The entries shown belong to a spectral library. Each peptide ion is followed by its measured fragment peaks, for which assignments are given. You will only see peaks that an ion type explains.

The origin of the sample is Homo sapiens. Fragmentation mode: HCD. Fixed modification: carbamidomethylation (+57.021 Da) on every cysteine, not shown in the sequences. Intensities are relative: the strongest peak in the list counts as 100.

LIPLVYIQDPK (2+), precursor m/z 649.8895
101.071 3 immonium Q
101.107 2 immonium K
129.102 15 y(1)-H2O
130.086 4 y(1)-NH3
136.076 10 immonium Y
147.113 13 y(1)
183.149 81 int. IP-CO
185.165 3 int. LV-CO
199.180 42 a(2)
211.144 79 int. IP
213.160 3 int. LV
226.155 13 y(2)-H2O
227.138 2 y(2)-NH3
227.175 5 b(2)
235.144 5 int. VY-CO
242.149 3 int. IQ
244.093 10 int. QD
244.166 100 y(2)
249.159 10 int. YI-CO
263.139 13 int. VY
277.155 5 int. YI
310.213 36 int. PLV
324.229 2 b(3)
357.177 13 int. IQD
359.193 7 y(3)
376.223 11 int. LVY
405.214 3 int. YIQ
423.297 2 int. IPLV
469.241 4 y(4)-H2O
470.225 3 y(4)-NH3
473.276 21 int. PLVY
487.251 11 y(4)
489.305 3 int. LVYI
504.279 2 int. VYIQ
520.240 9 int. YIQD
586.359 4 int. PLVYI
600.336 11 y(5)
714.423 2 int. PLVYIQ
763.399 31 y(6)
862.468 33 y(7)
975.551 12 y(8)
1072.605 7 y(9)
Estimated probability: 0.99

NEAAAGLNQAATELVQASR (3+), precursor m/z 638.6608
173.092 12 int. AT
175.119 26 y(1)
200.102 11 int. QA
213.087 19 int. TE-H2O
215.139 15 int. EL-CO
216.098 36 a(2)
226.082 44 b(2)-H2O
228.134 7 int. LN
231.098 15 int. TE
243.108 15 int. NQ
243.132 12 int. EL
244.093 79 b(2)
262.151 21 y(2)
297.119 13 b(3)-H2O
298.103 11 b(3)-NH3
315.130 58 b(3)
333.186 25 y(3)
356.193 11 int. LNQ
386.164 27 b(4)
457.204 13 b(5)
461.247 55 y(4)
497.197 12 b(6)-NH3
514.224 20 b(6)
560.314 82 y(5)
609.300 13 b(7)-H2O
627.308 13 b(7)
673.399 68 y(6)
802.441 44 y(7)
869.412 13 b(9)
903.488 92 y(8)
956.509 22 y(9)-H2O
974.524 100 y(9)
1027.553 16 y(10)-H2O
1045.563 43 y(10)
1287.667 11 y(12)
Estimated probability: 0.99

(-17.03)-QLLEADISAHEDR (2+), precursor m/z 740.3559
101.071 43 immonium Q
102.055 48 immonium E
110.072 29 immonium H
175.119 100 y(1)
197.129 13 a(2)
290.145 26 y(2)
298.103 25 int. EAD-H2O
310.212 19 a(3)
314.171 13 int. LEA
316.113 17 int. EAD
338.207 57 b(3)
419.185 14 y(3)
429.194 8 int. LEAD
467.251 38 b(4)
507.237 13 y(9)++
556.248 33 y(4)
627.285 31 y(5)
653.307 14 b(6)
714.315 98 y(6)
827.397 46 y(7)
942.426 51 y(8)
1013.464 68 y(9)
1142.521 24 y(10)
Estimated probability: 0.99